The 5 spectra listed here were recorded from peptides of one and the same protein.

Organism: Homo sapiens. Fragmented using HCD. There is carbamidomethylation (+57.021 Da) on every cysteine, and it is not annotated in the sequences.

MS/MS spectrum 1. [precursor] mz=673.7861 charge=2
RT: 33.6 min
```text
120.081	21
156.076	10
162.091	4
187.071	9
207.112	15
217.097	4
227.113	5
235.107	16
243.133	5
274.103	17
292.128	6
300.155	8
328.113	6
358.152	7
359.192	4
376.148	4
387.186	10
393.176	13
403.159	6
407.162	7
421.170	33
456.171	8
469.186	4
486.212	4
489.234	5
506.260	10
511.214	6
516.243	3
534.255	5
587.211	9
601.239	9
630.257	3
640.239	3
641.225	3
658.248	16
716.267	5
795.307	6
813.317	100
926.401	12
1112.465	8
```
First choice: FSGEIPDDQMAH [confident, 99%]
Interpreted peaks:
120.081	imm(F)
156.076	y1
187.071	internal-GE
207.112	a2
217.097	b2-H2O
227.113	y2
235.107	b2
243.133	internal-EI
274.103	internal-SGE
292.128	b3
300.155	internal-GEI
328.113	internal-PDD
358.152	y3
387.186	internal-SGEI
393.176	a4
403.159	b4-H2O
407.162	y7^2+
421.170	b4
456.171	internal-PDDQ
469.186	y4-NH3
486.212	y4
506.260	a5
516.243	b5-H2O
534.255	b5
587.211	internal-PDDQM
601.239	y5
658.248	internal-PDDQMA
716.267	y6
795.307	y7-H2O
813.317	y7
926.401	y8
1112.465	y10

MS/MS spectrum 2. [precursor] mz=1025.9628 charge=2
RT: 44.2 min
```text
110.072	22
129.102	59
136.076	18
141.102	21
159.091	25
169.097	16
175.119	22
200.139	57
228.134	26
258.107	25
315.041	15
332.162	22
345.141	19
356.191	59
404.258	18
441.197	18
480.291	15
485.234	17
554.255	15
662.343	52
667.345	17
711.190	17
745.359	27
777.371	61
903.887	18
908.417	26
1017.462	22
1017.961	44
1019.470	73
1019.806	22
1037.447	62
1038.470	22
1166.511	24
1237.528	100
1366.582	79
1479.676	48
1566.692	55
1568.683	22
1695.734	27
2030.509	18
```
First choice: NLQESLEAEEMDEETKR [confident, 99%]
Interpreted peaks:
175.119	y1
200.139	a2
228.134	b2
258.107	internal-QE
345.141	internal-QES
356.191	b3
404.258	y3
485.234	b4
554.255	b5-H2O
662.343	y5
667.345	b6-H2O
777.371	y6
903.887	y15-NH3^2+
908.417	y7
1017.462	parent-NH3^2+
1017.961	parent-NH3^2+ isotope
1037.447	y8
1166.511	y9
1237.528	y10
1366.582	y11
1479.676	y12
1566.692	y13
1695.734	y14

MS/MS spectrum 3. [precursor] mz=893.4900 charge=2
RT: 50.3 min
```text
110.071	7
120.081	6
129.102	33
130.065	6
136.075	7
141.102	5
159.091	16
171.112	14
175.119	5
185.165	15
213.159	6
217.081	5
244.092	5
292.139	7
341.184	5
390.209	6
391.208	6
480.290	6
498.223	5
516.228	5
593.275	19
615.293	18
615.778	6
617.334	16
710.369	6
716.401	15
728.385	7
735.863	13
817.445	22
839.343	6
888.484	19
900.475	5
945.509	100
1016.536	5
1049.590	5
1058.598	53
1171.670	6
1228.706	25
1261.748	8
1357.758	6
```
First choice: VIDTEGLLGATVNLSQR [confident, 99%]
Interpreted peaks:
171.112	internal-GL
175.119	y1
185.165	a2
213.159	b2
217.081	internal-DT
390.209	y3
615.293	b6
617.334	y5
710.369	b7-H2O
716.401	y6
728.385	b7
817.445	y7
888.484	y8
945.509	y9
1058.598	y10
1171.670	y11
1228.706	y12
1357.758	y13

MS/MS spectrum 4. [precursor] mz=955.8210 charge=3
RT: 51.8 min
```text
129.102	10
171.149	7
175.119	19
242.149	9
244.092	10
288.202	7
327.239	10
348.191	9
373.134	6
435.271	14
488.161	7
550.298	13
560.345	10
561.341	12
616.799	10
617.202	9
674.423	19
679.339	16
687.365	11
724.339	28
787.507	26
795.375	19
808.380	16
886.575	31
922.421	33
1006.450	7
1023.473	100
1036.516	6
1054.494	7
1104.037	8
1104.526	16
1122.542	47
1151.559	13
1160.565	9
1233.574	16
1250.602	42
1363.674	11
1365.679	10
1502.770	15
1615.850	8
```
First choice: KVVSFLLVDENEEIQVTNEEDFIR [confident, 99%]
Interpreted peaks:
175.119	y1
242.149	internal-IQ
244.092	internal-EN
288.202	y2
327.239	b3
348.191	internal-SFL
373.134	internal-ENE
435.271	y3
488.161	internal-DENE
550.298	y4
561.341	b5
616.799	y10-H2O^2+
674.423	b6
679.339	y5
687.365	b12^2+
787.507	b7
808.380	y6
886.575	b8
922.421	y7
1006.450	y8-NH3
1023.473	y8
1104.526	y9-H2O
1122.542	y9
1233.574	y10-NH3
1250.602	y10
1363.674	y11
1502.770	b13
1615.850	b14

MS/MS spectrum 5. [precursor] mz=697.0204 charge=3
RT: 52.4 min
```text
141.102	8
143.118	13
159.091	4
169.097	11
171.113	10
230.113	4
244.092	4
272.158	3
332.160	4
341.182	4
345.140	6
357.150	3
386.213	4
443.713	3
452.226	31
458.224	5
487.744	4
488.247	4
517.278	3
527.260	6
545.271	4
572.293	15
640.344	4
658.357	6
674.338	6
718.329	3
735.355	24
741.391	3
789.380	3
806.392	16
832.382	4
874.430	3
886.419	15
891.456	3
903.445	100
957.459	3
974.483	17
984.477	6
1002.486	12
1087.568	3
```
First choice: AVTSWLTDQIAPAYWRPN [confident, 99%]
Interpreted peaks:
141.102	internal-AP-CO
143.118	a2
159.091	imm(W)
169.097	internal-AP
171.113	b2
230.113	y2
244.092	internal-DQ
272.158	b3
332.160	internal-PAY
341.182	b4-H2O
345.140	internal-TDQ
386.213	y3
443.713	y7-NH3^2+
452.226	y7^2+
458.224	internal-LTDQ
487.744	y8^2+
488.247	internal-TSWL
517.278	a5
527.260	b5-H2O
545.271	b5
572.293	y4
640.344	b6-H2O
658.357	b6
674.338	internal-PAYWR
718.329	y5-NH3
735.355	y5
741.391	b7-H2O
806.392	y6
874.430	b8
886.419	y7-NH3
903.445	y7
957.459	y8-NH3
974.483	y8
984.477	b9-H2O
1002.486	b9
1087.568	y9

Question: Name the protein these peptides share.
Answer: Zinc finger FYVE domain-containing protein 1 (ZFYVE1, Q9HBF4).

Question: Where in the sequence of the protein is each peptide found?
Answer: NLQESLEAEEMDEETKR (125-141), KVVSFLLVDENEEIQVTNEEDFIR (147-170), VIDTEGLLGATVNLSQR (233-249), FSGEIPDDQMAH (407-418), AVTSWLTDQIAPAYWRPN (581-598).

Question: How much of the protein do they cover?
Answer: 88 of 777 residues; coverage 11%.